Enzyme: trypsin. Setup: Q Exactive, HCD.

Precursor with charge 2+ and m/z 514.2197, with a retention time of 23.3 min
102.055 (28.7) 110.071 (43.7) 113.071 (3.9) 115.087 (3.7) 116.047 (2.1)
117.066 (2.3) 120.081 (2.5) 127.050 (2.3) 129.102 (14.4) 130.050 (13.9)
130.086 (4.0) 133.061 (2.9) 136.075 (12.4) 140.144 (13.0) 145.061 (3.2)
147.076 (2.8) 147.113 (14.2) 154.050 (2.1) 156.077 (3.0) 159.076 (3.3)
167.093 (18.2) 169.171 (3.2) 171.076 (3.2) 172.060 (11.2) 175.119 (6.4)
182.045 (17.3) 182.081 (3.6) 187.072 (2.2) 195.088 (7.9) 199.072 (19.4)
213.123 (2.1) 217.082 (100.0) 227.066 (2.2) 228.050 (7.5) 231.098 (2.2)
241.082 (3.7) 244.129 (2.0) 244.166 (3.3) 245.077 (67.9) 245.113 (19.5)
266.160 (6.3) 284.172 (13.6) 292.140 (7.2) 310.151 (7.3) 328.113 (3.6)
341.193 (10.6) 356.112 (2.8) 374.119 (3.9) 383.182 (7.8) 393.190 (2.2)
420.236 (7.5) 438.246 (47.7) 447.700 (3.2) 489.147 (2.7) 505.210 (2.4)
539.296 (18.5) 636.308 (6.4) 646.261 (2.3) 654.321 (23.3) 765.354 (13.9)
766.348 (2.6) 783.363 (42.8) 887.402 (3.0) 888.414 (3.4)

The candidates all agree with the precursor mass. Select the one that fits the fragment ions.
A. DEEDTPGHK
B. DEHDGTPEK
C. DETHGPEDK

DEEDTPGHK, option A.

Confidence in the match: firm, 99%
Annotated peaks: 102.055 immonium E, 110.071 immonium H, 129.102 y1-H2O, 130.086 y1-NH3, 147.113 y1, 167.093 GH-CO internal, 195.088 GH internal, 217.082 a2, 227.066 b2-H2O, 245.077 b2, 266.160 y2-H2O, 284.172 y2, 292.140 PGH internal, 341.193 y3, 356.112 b3-H2O, 374.119 b3, 383.182 y7-H2O(2+), 393.190 TPGH internal, 420.236 y4-H2O, 438.246 y4, 447.700 y8-H2O(2+), 489.147 b4, 505.210 p-H2O(2+), 539.296 y5, 636.308 y6-H2O, 654.321 y6, 765.354 y7-H2O, 783.363 y7